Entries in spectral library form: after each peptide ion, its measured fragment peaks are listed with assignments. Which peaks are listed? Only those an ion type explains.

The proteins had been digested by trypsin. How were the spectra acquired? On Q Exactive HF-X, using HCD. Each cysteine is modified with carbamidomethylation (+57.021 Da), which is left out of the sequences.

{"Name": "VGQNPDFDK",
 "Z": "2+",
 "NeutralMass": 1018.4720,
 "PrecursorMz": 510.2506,
 "MZ": [101.073, 120.083, 129.104, 130.088, 147.115, 157.099, 158.094, 186.090, 212.106, 213.090, 215.117, 243.113, 257.164, 262.144, 285.160, 300.135, 311.152, 327.135, 360.160, 382.176, 399.206, 409.213, 423.199, 432.203, 452.203, 474.202, 475.189, 479.227, 524.242, 603.285, 621.297, 718.315, 735.341, 845.387, 846.376, 863.405, 903.402, 920.424],
 "intensity": [34, 8, 20, 3, 12, 25, 3, 50, 4, 8, 2, 8, 5, 13, 17, 6, 17, 2, 5, 2, 7, 29, 17, 3, 4, 3, 18, 4, 12, 8, 100, 5, 46, 3, 13, 8, 8, 70],
 "annotation": ["Imm-Q", "Imm-F", "a2", "y1-NH3", "y1", "b2", "GQ-CO internal", "GQ internal", "NP internal", "PD internal", "QN-CO internal", "QN internal", "a3", "y2", "b3", "GQN internal", "y5++", "NPD internal", "PDF internal", "b4-NH3", "b4", "y3", "y7-H2O++", "y7++", "y8-NH3++", "NPDF internal", "PDFD internal", "b5-NH3", "y4", "y5-H2O", "y5", "y6-NH3", "y6", "y7-H2O", "y7-NH3", "y7", "y8-NH3", "y8"]}
Est. probability: 99%

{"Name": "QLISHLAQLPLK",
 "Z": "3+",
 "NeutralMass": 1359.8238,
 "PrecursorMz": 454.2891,
 "MZ": [101.073, 110.073, 129.104, 130.088, 147.115, 157.136, 173.131, 183.116, 183.152, 185.132, 197.107, 200.106, 201.126, 211.147, 214.158, 224.143, 225.102, 225.127, 242.154, 251.154, 260.200, 281.165, 313.193, 320.176, 337.708, 338.185, 357.254, 373.229, 424.261, 446.262, 448.286, 451.273, 460.297, 470.341, 493.799, 495.301, 503.813, 560.356, 561.321, 581.378, 598.401, 669.439, 675.392, 745.443, 746.430, 763.456, 782.526, 873.508, 874.495, 986.590, 987.582],
 "intensity": [23, 40, 39, 40, 67, 6, 48, 9, 21, 6, 10, 6, 15, 18, 27, 11, 52, 14, 8, 6, 16, 32, 8, 7, 11, 28, 100, 11, 10, 11, 50, 7, 46, 24, 26, 9, 62, 31, 26, 11, 16, 71, 15, 8, 16, 14, 53, 9, 15, 7, 7],
 "annotation": ["a1", "Imm-H", "y1-H2O", "y1-NH3", "y1", "LA-CO internal", "IS-CO internal", "IS-H2O internal", "LP-CO internal", "LA internal", "SH-CO internal", "AQ internal", "IS internal", "LP internal", "a2", "b2-H2O", "SH internal", "b2-NH3", "b2", "HL internal", "y2", "b5-H2O++", "LAQ internal", "ISH-H2O internal", "b6-H2O++", "ISH internal", "y3", "b7-H2O++", "b4-H2O", "b8++", "precursor-H2O+++", "LISH internal", "y8++", "y4", "b9-H2O++", "y9-NH3++", "y9++", "y10++", "b5-H2O", "y5-NH3", "y5", "y6", "b6-NH3", "b7-H2O", "b7-NH3", "b7", "y7", "b8-H2O", "b8-NH3", "b9-H2O", "b9-NH3"]}
Est. probability: 99%

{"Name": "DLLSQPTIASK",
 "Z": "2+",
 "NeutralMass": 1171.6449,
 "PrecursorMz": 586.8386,
 "MZ": [101.073, 129.104, 130.088, 147.115, 201.126, 229.122, 234.148, 294.186, 305.186, 312.195, 327.172, 342.208, 363.715, 383.237, 411.227, 418.272, 429.238, 616.376, 726.427, 727.407, 744.436, 831.469, 944.559],
 "intensity": [14, 31, 12, 28, 100, 80, 8, 4, 13, 5, 7, 15, 4, 6, 4, 5, 4, 67, 6, 12, 10, 52, 16],
 "annotation": ["Imm-Q", "y1-H2O", "y1-NH3", "y1", "a2", "b2", "y2", "PTI-H2O internal", "y3", "PTI internal", "QPT internal", "b3", "y7-H2O++", "PTIA internal", "b4-H2O", "y4", "b4", "y6", "y7-H2O", "y7-NH3", "y7", "y8", "y9"]}
Est. probability: 99%

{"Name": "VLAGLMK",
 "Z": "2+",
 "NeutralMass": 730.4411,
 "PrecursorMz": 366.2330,
 "MZ": [104.055, 129.104, 130.088, 147.115, 157.136, 185.131, 185.168, 213.163, 242.154, 260.146, 278.157, 316.699, 355.239, 373.196, 391.245, 448.265, 519.304, 632.389],
 "intensity": [4, 14, 8, 20, 2, 2, 87, 23, 33, 4, 31, 1, 5, 4, 4, 16, 100, 42],
 "annotation": ["Imm-M", "y1-H2O", "y1-NH3", "y1", "LA-CO internal", "LA internal", "a2", "b2", "LAG internal", "y2-H2O", "y2", "y6++", "LAGL internal", "AGLM internal", "y3", "y4", "y5", "y6"]}
Est. probability: 99%

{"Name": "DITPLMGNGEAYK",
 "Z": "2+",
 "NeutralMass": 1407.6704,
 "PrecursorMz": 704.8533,
 "MZ": [102.057, 129.104, 130.089, 136.078, 147.115, 201.126, 229.122, 310.181, 312.195, 330.171, 342.189, 381.218, 540.270, 567.286, 581.788, 590.796, 681.325, 738.352, 869.394, 982.479, 1079.534, 1180.584],
 "intensity": [6, 14, 7, 23, 19, 100, 83, 8, 9, 29, 7, 7, 75, 7, 5, 23, 7, 47, 63, 21, 79, 13],
 "annotation": ["Imm-E", "y1-H2O", "y1-NH3", "Imm-Y", "y1", "a2", "b2", "y2", "ITP internal", "b3", "PLM internal", "y3", "y10++", "y5", "y11-H2O++", "y11++", "y6", "y7", "y8", "y9", "y10", "y11"]}
Est. probability: 99%

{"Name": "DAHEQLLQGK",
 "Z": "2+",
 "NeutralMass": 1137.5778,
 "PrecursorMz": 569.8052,
 "MZ": [101.073, 102.057, 110.073, 129.104, 130.088, 147.115, 159.079, 181.111, 186.126, 187.111, 204.137, 209.106, 267.112, 306.123, 314.186, 315.170, 324.135, 332.197, 445.285, 453.179, 468.257, 476.771, 508.262, 512.292, 541.338, 558.369, 561.288, 581.239, 669.401, 694.324, 797.458, 807.411, 815.472, 935.474, 952.533],
 "intensity": [19, 9, 68, 78, 23, 45, 11, 8, 18, 6, 80, 46, 13, 16, 17, 25, 51, 29, 19, 26, 10, 100, 6, 19, 6, 12, 30, 29, 14, 49, 6, 25, 43, 12, 8],
 "annotation": ["Imm-Q", "Imm-E", "Imm-H", "y1-H2O", "y1-NH3", "y1", "a2", "AH-CO internal", "y2-H2O", "y2-NH3", "y2", "AH internal", "HE internal", "b3-H2O", "y3-H2O", "y3-NH3", "b3", "y3", "y4", "b4", "y8-NH3++", "y8++", "HEQL internal", "y9++", "y5-NH3", "y5", "precursor-NH3++", "b5", "y6-NH3", "b6", "y7-H2O", "b7", "y7", "b8", "y8"]}
Est. probability: 99%